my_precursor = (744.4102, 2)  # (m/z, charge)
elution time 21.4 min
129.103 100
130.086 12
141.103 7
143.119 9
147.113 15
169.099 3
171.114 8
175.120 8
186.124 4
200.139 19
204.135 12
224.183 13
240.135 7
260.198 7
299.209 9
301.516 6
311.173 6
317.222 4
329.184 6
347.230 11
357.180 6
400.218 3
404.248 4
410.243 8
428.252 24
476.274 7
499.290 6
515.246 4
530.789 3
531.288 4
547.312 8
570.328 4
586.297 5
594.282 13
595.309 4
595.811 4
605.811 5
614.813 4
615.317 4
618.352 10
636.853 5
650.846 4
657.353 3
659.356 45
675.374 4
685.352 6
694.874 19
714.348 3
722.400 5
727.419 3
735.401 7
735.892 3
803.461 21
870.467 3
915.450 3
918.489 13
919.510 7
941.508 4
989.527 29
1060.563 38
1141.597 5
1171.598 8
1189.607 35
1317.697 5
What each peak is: {"129.103": "y1-H2O", "659.356": "y12 2+", "1060.563": "y10", "1189.607": "y11", "989.527": "y9", "428.252": "b4", "803.461": "y7", "200.139": "internal AK", "694.874": "y13 2+", "147.113": "y1", "918.489": "y8", "130.086": "y1-NH3", "347.230": "y3", "618.352": "y6", "299.209": "b3", "143.119": "a2", "547.312": "y5", "410.243": "b4-H2O", "171.114": "b2", "1171.598": "y11-H2O", "260.198": "y2", "476.274": "y4", "735.401": "precursor-H2O 2+", "685.352": "b7", "499.290": "b5", "329.184": "internal AKE", "311.173": "internal AKE-H2O", "586.297": "y11-H2O 2+", "1141.597": "b11", "605.811": "b12-H2O 2+", "1317.697": "y12", "595.811": "y11 2+ 13C", "615.317": "b12 2+ 13C", "570.328": "b6", "614.813": "b12 2+", "941.508": "b9", "595.309": "y11 2+", "650.846": "y12-NH3 2+", "870.467": "b8", "400.218": "internal AKEA", "735.892": "precursor-NH3 2+", "530.789": "y10 2+"}
Candidates, best first:
1) VAKEAADK(cam)AAESLK (good, 90%)
Error: +4.5 ppm
Intensity explained: 81%
Bonds covered: 13 of 13
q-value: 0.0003
Protein's organism: Streptomyces peucetius
Residues the ladder does not order: none

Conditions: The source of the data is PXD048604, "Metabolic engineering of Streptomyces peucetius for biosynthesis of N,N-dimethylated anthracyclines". The sample comes from Streptomyces peucetius subsp. caesius. Protease for the digest: trypsin. Note that the data were acquired on Q Exactive HF with HCD fragmentation.